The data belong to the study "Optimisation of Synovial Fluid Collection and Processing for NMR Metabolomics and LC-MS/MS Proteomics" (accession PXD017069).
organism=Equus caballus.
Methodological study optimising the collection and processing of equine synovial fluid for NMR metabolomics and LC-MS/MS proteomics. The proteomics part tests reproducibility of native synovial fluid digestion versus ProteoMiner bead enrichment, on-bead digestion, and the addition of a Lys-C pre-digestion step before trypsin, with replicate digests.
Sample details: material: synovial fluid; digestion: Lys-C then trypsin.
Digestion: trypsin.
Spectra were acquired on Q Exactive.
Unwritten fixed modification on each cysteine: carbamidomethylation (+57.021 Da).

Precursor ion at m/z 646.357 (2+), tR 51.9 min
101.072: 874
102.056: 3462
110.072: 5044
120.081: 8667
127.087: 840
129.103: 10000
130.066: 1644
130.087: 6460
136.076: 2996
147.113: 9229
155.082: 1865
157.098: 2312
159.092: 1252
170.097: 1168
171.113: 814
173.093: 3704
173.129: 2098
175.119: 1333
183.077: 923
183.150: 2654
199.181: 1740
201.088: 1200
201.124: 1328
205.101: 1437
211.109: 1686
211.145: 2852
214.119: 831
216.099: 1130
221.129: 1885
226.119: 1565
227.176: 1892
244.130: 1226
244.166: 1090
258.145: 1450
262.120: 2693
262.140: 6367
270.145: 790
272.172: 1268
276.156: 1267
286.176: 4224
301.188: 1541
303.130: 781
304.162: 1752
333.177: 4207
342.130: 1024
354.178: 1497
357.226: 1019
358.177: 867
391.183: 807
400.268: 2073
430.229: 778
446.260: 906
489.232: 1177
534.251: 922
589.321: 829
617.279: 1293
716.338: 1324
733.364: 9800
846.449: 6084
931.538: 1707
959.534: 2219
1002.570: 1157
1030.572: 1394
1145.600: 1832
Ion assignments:
mz,ion
147.113,y1
262.140,y2
333.177,y3
446.260,y4
357.226,b3
733.364,b6
846.449,b7
959.534,b8
1030.572,b9
1145.600,b10
129.103,y1-H2O
130.087,y1-NH3
244.130,y2-H2O
716.338,b6-NH3
358.177,b6-H2O^2+
931.538,a8
1002.570,a9
173.129,internal SL-CO
199.181,internal LI-CO
201.124,internal SL
227.176,internal LI
262.120,internal FN
120.081,immonium F
Ranked matches:
1. RSLFNDLIADK (secure)
Modified residues: none | Molecular formula: C57H94N16O18 | Calculated mass: 1290.6932 Da | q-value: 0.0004 | Source protein: Alpha-2-macroglobulin (A2M, F6QAD8) | Protein positions: 71-81